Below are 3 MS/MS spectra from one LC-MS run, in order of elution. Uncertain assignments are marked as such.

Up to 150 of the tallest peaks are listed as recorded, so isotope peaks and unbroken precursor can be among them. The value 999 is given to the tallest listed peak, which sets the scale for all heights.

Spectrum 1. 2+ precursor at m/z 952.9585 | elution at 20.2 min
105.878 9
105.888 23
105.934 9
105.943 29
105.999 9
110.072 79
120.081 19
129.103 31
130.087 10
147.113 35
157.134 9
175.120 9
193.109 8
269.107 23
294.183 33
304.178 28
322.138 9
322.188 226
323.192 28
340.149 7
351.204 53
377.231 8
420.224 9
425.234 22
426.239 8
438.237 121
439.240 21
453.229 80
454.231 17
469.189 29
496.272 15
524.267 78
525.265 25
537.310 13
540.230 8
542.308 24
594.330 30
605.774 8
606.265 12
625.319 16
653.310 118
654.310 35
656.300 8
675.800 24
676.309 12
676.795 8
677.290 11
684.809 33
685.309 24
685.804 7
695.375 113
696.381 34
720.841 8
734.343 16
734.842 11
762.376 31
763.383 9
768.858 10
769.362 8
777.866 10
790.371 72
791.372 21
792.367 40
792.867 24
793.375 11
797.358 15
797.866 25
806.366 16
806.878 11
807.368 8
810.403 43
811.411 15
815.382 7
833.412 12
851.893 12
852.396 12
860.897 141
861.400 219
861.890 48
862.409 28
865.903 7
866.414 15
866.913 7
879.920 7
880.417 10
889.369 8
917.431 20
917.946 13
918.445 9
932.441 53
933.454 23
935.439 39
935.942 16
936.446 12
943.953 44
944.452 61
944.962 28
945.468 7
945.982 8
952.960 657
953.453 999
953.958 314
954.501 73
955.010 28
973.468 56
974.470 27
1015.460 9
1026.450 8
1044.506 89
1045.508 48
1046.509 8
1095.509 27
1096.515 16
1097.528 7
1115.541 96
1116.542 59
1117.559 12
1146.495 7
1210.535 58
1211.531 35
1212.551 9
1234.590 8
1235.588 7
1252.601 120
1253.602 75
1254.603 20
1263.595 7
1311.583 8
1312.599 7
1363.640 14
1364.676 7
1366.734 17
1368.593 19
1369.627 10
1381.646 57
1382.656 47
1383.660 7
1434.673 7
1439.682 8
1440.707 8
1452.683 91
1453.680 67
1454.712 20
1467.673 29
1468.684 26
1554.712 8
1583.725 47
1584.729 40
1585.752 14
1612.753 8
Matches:
  ALHMAEHAAYDTGVSGFK (0.99)
Peak annotations:
- 952.960: precursor++
- 322.188: b3+
- 861.400: b8+
- 860.897: y16++
- 438.237: y4+
- 1252.601: y12+
- 653.310: b6+
- 695.375: y7+
- 1115.541: y11+
- 1452.683: y14+
- 1044.506: y10+
- 453.229: b4+
- 110.072: imm(H)
- 524.267: b5+
- 1253.602: y12+ 13C
- 790.371: b7+
- 1453.680: y14+ 13C
- 944.452: precursor-H2O++ 13C
- 1116.542: y11+ 13C
- 1210.535: b11+
- 1381.646: y13+
- 973.468: y9+
- 351.204: y3+
- 932.441: b9+
- 1045.508: y10+ 13C
- 1583.725: y15+
- 1382.656: y13+ 13C
- 943.953: precursor-H2O++
- 810.403: y8+
- 1584.729: y15+ 13C
- 792.367: y15++
- 654.310: b6+ 13C
- 1211.531: b11+ 13C
- 147.113: y1+
- 696.381: y7+ 13C
- 684.809: b13++
- 294.183: y2+
- 129.103: y1-H2O+
- 762.376: a7+
- 594.330: y6+
- 1467.673: b14+
- 469.189: internal HMAE
- 323.192: b3+ 13C
- 304.178: b3-H2O+
- 862.409: b8+ 13C
- 1095.509: b10+
- 974.470: y9+ 13C
- 1468.684: b14+ 13C
- 525.265: b5+ 13C
- 797.866: b16-H2O++ 13C
- 675.800: b13-H2O++
- 792.867: y15++ 13C
- 685.309: b13++ 13C
- 269.107: internal HM
- 425.234: a4+
- 439.240: y4+ 13C
- 791.372: b7+ 13C
- 917.431: y17++
- 1254.603: y12+ 13C2
- 120.081: imm(F)
- 454.231: b4+ 13C
- 1096.515: b10+ 13C
- 734.343: b14++
- 625.319: a6+
- 806.366: b16++
- 496.272: a5+
- 811.411: y8+ 13C
- 797.358: b16-H2O++
- 1363.640: y13-H2O+
- 537.310: y5+
- 833.412: a8+
- 852.396: y16-H2O++ 13C
- 851.893: y16-H2O++
- 793.375: y15++ 13C2
- 734.842: b14++ 13C
- 768.858: b15-H2O++
- 130.087: y1-NH3+
- 763.383: a7+ 13C
- 157.134: a2+
- 420.224: y4-H2O+
- 656.300: b12++
- 1046.509: y10+ 13C2
- 769.362: b15-H2O++ 13C
- 1311.583: b12+
- 1554.712: b15+
- 1439.682: a14+
- 605.774: b11++
- 1234.590: y12-H2O+
- 426.239: a4+ 13C
- 1097.528: b10+ 13C2
- 1235.588: y12-H2O+ 13C
- 1383.660: y13+ 13C2
- 1434.673: y14-H2O+
- 685.804: b13++ 13C2

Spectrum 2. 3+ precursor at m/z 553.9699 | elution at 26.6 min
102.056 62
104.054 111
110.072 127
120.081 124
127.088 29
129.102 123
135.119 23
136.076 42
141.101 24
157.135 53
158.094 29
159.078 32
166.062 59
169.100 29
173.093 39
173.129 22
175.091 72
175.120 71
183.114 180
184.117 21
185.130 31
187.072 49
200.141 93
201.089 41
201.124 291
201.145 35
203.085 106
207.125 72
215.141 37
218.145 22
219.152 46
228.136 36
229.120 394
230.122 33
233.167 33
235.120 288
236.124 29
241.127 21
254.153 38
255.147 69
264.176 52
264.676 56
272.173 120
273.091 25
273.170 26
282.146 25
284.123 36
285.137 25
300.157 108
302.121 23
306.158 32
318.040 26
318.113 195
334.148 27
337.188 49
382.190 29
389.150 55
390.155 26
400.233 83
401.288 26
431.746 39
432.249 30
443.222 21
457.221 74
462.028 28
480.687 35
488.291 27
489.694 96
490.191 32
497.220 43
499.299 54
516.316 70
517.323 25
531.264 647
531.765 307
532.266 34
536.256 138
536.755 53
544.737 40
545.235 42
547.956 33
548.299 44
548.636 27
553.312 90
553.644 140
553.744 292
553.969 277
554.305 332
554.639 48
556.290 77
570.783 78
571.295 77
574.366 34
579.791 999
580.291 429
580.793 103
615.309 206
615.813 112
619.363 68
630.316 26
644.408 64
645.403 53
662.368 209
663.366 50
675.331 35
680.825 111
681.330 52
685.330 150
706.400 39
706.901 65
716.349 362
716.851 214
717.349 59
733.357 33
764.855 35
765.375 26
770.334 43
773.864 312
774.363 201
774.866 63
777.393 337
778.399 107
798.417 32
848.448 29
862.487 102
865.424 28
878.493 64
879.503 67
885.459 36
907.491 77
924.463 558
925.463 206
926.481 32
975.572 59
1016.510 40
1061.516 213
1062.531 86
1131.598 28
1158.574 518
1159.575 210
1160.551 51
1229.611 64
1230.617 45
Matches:
  RGENVELSMKDLIR (0.45)
  RGENVEISMKDLIR (0.45)
The sequence fits with Ile and with Leu.
Peak annotations (top candidate):
- 554.305: precursor+++ 13C
- 553.969: precursor+++
- 685.330: b6+
- 104.054: imm(M)
- 862.487: y7+
- 556.290: b5+
- 457.221: b4+
- 175.120: y1+
- 516.316: y4+
- 644.408: y5+
- 102.056: imm(E)
- 975.572: y8+
- 499.299: y4-NH3+
- 554.639: precursor+++ 13C2
- 548.299: precursor-NH3+++
- 1016.510: b9+
- 431.746: y7++
- 885.459: b8+
- 547.956: precursor-H2O+++
- 798.417: b7+
- 432.249: y7++ 13C
- 158.094: y1-NH3+
- 548.636: precursor-NH3+++ 13C
- 488.291: y8++
- 630.316: b11++
- 401.288: y3+
- 517.323: y4+ 13C
- 443.222: b8++
Probable co-eluting peptide: LDAMAPHFDYVQPR (3+, m/z 553.94): b2+ 229.120, y2+ 272.173, b3+ 300.157, y3+ 400.233, y5+ 662.368, y6+ 777.393, y7+ 924.463, y9+ 1158.574, y10+ 1229.611

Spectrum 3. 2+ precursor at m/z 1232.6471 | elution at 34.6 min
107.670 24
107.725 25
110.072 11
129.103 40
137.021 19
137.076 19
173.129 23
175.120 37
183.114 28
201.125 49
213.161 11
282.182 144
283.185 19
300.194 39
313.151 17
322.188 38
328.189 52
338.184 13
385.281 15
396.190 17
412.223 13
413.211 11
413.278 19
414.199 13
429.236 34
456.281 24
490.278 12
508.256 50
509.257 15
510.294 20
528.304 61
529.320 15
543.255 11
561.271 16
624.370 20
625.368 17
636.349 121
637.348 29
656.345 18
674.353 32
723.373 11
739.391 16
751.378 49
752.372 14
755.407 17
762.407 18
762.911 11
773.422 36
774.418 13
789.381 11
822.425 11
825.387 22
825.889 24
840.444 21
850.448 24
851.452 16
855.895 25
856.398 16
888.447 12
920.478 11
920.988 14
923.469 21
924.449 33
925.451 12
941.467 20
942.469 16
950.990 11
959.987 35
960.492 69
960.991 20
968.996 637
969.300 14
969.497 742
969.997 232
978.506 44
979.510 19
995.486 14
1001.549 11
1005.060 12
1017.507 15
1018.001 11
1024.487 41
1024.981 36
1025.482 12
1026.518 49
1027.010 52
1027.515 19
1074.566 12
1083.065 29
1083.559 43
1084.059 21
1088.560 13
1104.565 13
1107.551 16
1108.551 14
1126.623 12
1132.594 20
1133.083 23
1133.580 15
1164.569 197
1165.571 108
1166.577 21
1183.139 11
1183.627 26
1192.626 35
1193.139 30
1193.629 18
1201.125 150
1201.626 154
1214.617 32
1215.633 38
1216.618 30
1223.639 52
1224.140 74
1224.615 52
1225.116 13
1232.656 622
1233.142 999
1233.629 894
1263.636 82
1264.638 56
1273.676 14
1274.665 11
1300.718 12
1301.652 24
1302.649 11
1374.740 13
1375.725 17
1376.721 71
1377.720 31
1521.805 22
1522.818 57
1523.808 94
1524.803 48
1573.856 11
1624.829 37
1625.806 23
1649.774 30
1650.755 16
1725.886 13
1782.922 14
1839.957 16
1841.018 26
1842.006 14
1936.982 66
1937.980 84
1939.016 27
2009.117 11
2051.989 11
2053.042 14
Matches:
  VTVLDPGGTTFLVGEQVDKGEFR (0.99)
Peak annotations:
- 969.497: y18++ 13C
- 968.996: y18++
- 969.997: y18++ 13C2
- 1164.569: y10+
- 282.182: b3-H2O+
- 636.349: y5+
- 1165.571: y10+ 13C
- 1523.808: y13+
- 1937.980: y18+ 13C
- 1263.636: y11+
- 1224.140: precursor-H2O++ 13C
- 1376.721: y12+
- 960.492: y8-H2O+
- 1936.982: y18+
- 528.304: b5+
- 1264.638: y11+ 13C
- 1223.639: precursor-H2O++
- 328.189: internal VLD
- 508.256: y4+
- 201.125: b2+
- 1026.518: y19++
- 751.378: y6+
- 1524.803: y13+ 13C
- 978.506: y8+
- 1083.559: y20++ 13C
- 300.194: b3+
- 322.188: y2+
- 175.120: y1+
- 1624.829: y14+
- 959.987: y18-H2O++
- 429.236: internal TVLD
- 1377.720: y12+ 13C
- 1083.065: y20++
- 637.348: y5+ 13C
- 183.114: b2-H2O+
- 1939.016: b19-H2O+
- 1183.627: b12-H2O+
- 850.448: y7+
- 173.129: a2+
- 1084.059: y20++ 13C2
- 840.444: b9+
- 1166.577: y10+ 13C2
- 923.469: b10-H2O+
- 1132.594: y21++
- 510.294: b5-H2O+
- 979.510: y8+ 13C
- 283.185: b3-H2O+ 13C
- 413.278: b4+
- 762.407: y13++
- 313.151: internal PGGT
- 1839.957: y17+
- 739.391: b8+
- 561.271: internal PGGTTF
- 851.452: y7+ 13C
- 1107.551: y9+
- 385.281: a4+
- 1017.507: y19-H2O++
- 509.257: y4+ 13C
- 1782.922: y16+
- 1108.551: y9+ 13C
- 1725.886: y15+
- 1088.560: b11+
- 414.199: internal VGEQ
- 1300.718: b13+
- 2051.989: y19+
- 762.911: y13++ 13C
- 822.425: b9-H2O+
- 1018.001: y19-H2O++ 13C
- 920.478: y17++
- 213.161: internal VL

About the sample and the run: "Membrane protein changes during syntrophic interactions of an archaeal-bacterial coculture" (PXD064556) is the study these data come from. The study's record names Nitratidesulfovibrio vulgaris str. Hildenborough and Methanococcus maripaludis S2. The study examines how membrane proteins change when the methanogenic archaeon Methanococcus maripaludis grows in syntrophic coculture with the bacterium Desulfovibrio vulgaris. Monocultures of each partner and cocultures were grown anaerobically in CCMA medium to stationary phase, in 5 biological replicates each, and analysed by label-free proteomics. Recorded for this sample: material: whole cells; medium: CCMA medium, anaerobic, 37 °C; time: stationary phase. Proteins were cut into peptides with trypsin. Measured on Orbitrap Exploris 480 (HCD).